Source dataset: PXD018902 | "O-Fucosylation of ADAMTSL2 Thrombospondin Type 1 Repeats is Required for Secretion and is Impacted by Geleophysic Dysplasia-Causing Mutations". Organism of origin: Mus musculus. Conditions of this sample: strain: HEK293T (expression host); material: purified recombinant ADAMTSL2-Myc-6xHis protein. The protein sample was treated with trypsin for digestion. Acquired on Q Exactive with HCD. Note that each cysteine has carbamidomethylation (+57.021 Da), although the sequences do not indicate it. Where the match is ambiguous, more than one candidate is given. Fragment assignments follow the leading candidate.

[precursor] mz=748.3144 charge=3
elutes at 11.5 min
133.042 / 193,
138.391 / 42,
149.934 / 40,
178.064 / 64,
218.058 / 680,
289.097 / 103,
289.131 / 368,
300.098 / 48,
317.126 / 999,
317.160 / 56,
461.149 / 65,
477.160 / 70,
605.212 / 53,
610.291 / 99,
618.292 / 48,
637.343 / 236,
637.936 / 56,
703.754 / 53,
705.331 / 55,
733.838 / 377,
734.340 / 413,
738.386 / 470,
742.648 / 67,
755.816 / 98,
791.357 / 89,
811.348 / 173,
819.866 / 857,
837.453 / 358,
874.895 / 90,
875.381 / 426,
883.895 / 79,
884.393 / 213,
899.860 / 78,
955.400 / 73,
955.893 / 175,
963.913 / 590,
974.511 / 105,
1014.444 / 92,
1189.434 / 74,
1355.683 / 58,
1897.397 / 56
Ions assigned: y(5) (637.343), y(6) (738.386), y(7) (837.453), y(8) (974.511), y(10)++ (618.292), y(12)++ (705.331), y(13)++ (733.838), y(14)++ (791.357), y(15)++ (819.866), y(16)++ (883.895), y(17)++ (963.913), b(2) (218.058), b(3) (317.126), b(4) (477.160), b(5) (605.212), b(13)++ (703.754), y(15)-NH3++ (811.348), y(16)-H2O++ (874.895), y(16)-NH3++ (875.381), y(17)-NH3++ (955.400), a(1) (133.042), a(3) (289.131), precursor-NH3+++ (742.648), int(CQ) (289.097), y(13)++ 13C (734.340)
Proposed sequence: CGVCQGDGSSCTHVTGNYRK
Assignment confidence: very high
Alternatives: none
Modifications: only the fixed ones
Molecular formula: C87H139N31O33S3
Calculated monoisotopic mass: 2241.9314 Da
Precursor mass error: -4.5 ppm
Cleavages seen: 12 of 19
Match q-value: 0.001
Protein: ADAMTS-like protein 2 (Adamtsl2, Q7TSK7)
Protein's organism: Mus musculus
Stretches of unproven order: C1-G2, C11-T12, G16-K20